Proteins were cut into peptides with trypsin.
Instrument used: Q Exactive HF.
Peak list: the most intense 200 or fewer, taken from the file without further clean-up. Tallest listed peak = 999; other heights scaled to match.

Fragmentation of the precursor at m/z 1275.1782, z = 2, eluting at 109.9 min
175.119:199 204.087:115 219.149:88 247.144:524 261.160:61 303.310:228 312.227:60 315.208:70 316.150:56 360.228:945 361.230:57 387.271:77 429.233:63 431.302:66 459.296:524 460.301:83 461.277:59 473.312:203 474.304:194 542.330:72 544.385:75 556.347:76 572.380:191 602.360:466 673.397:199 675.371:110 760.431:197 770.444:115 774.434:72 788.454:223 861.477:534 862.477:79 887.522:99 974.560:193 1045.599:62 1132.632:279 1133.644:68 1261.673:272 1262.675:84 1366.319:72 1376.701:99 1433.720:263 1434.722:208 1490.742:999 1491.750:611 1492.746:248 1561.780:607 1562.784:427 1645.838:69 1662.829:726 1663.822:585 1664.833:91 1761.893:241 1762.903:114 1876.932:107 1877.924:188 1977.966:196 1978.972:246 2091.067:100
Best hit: VFIVLTDVTAGGN(+0.98)ESAITSAGASLVR
Match confidence: 99%
PTMs: deamidation on N13
Chemical formula: C111H185N29O39
Calculated mass: 2548.3384 Da
Explained intensity: 90%
Cleavages seen: 21 of 25
Taxon: Stylophora pistillata
Order not fixed by the main ion series: V1-F2, T6-D7, G21-A22, L24-V25
Marked peaks: 175.12 [y1] | 219.15 [a2] | 247.14 [b2] | 261.16 [int. FI] | 316.15 [int. TDV] | 360.23 [b3] | 361.23 [b3 iso1] | 387.27 [y3] | 429.23 [int. VLTD] | 431.30 [a4] | 459.30 [b4] | 460.30 [b4 iso1] | 473.31 [int. FIVL] | 474.30 [y4] | 544.39 [a5] | 572.38 [b5] | 602.36 [y6] | 673.40 [y7] | 760.43 [y8] | 770.44 [b7-18] | 788.45 [b7] | 861.48 [y9] | 862.48 [y9 iso1] | 887.52 [b8] | 974.56 [y10] | 1045.60 [y11] | 1132.63 [y12] | 1133.64 [y12 iso1] | 1261.67 [y13] | 1262.68 [y13 iso1] | 1376.70 [y14] | 1433.72 [y15] | 1434.72 [y15 iso1] | 1490.74 [y16] | 1491.75 [y16 iso1] | 1492.75 [y16 iso2] | 1561.78 [y17] | 1562.78 [y17 iso1] | 1662.83 [y18] | 1663.82 [y18 iso1] | 1664.83 [y18 iso2] | 1761.89 [y19] | 1762.90 [y19 iso1] | 1977.97 [y21] | 1978.97 [y21 iso1] | 2091.07 [y22]